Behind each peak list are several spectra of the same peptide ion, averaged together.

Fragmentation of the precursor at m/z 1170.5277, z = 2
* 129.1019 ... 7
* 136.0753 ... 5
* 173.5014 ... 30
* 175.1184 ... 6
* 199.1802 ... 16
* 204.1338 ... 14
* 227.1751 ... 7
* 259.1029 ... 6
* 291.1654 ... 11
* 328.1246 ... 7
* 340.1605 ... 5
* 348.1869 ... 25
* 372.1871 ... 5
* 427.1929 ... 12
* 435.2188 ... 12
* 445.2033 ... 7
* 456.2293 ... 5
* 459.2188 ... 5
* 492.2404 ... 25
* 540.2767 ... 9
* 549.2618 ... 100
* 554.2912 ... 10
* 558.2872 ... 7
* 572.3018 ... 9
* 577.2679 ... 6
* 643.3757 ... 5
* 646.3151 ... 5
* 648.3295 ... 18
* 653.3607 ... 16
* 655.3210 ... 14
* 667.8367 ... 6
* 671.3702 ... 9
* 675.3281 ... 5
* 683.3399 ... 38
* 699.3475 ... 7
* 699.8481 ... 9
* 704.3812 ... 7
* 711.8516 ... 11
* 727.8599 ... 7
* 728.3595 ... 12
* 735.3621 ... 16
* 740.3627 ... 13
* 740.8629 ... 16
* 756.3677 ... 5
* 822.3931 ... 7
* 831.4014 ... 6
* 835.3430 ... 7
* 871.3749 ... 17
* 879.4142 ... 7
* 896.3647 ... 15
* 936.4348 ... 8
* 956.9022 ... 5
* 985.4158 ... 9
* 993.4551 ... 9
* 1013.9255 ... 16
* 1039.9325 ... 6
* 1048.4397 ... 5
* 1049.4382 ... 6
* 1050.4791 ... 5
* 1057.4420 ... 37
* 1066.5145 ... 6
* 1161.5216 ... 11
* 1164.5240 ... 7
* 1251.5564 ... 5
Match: IISGGGSVC[Carbamidomethyl]GGGSSGGGGGGSSVGGSGSGK, near certain, 99%
PTMs: carbamidomethylation on C9; Chemical formula: C89H150N32O40S; Theoretical neutral mass: 2339.0408 Da; Bond coverage: 22 of 29; Protein match: Loricrin (LORICRIN, P23490); Protein positions: 264-293; Residues whose order the peaks leave open: G6-S7, G10-S13, G29-K30
Interpreted peaks: 204.1338 (y2); 291.1654 (y3); 348.1869 (y4); 435.2188 (y5); 492.2404 (y6); 549.2618 (y7); 648.3295 (y8); 735.3621 (y9); 822.3931 (y10); 879.4142 (y11); 936.4348 (y12); 993.4551 (y13); 1050.4791 (y14); 1164.5240 (y16); 1251.5564 (y17); 835.3430 (y22 2+); 956.9022 (y25 2+); 985.4158 (y26 2+); 1013.9255 (y27 2+); 1057.4420 (y28 2+); 227.1751 (b2); 572.3018 (b7); 671.3702 (b8); 831.4014 (b9); 129.1019 (y1-H2O); 1048.4397 (y28-H2O 2+); 554.2912 (b7-H2O); 653.3607 (b8-H2O); 199.1802 (a2); 643.3757 (a8); 1161.5216 (parent-H2O 2+); 259.1029 (internal SGGG)

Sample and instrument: The sample under study is from Homo sapiens. MS/MS fragmentation: HCD.